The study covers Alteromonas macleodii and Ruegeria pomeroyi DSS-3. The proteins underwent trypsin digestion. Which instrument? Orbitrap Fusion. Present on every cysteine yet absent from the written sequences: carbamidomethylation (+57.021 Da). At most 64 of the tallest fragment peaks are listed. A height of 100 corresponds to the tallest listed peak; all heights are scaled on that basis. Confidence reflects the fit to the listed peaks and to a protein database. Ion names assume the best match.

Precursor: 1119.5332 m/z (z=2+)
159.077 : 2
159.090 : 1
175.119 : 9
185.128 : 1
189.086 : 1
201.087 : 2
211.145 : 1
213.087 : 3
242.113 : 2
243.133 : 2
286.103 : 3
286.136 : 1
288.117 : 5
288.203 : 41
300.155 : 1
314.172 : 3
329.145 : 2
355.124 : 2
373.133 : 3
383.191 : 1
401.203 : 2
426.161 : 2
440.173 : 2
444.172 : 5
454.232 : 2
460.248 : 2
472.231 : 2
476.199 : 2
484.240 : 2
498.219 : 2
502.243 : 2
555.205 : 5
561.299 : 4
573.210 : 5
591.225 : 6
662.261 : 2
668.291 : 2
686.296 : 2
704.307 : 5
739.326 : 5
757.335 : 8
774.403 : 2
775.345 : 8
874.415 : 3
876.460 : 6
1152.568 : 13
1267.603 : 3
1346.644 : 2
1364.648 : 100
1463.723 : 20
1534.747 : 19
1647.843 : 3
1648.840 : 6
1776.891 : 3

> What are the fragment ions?
  175.119 y1
  288.203 y2
  460.248 y4
  561.299 y5
  876.460 y8
  1152.568 y10
  1267.603 y11
  1364.648 y12
  1463.723 y13
  1534.747 y14
  1647.843 y15
  1776.891 y16
  591.225 b6
  704.307 b7
  775.345 b8
  874.415 b9
  1346.644 y12-H2O
  286.103 b3-H2O
  373.133 b4-H2O
  444.172 b5-H2O
  573.210 b6-H2O
  686.296 b7-H2O
  757.335 b8-H2O
  159.077 internal-SA
  185.128 internal-LA
  189.086 internal-ST
  201.087 internal-AE
  213.087 internal-PD
  243.133 internal-EL
  288.117 internal-SAE
  314.172 internal-AEL
  383.191 internal-AVPD
  401.203 internal-SAEL

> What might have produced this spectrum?
DSTSAELAVPDFEAMLTGDIR - high, 99%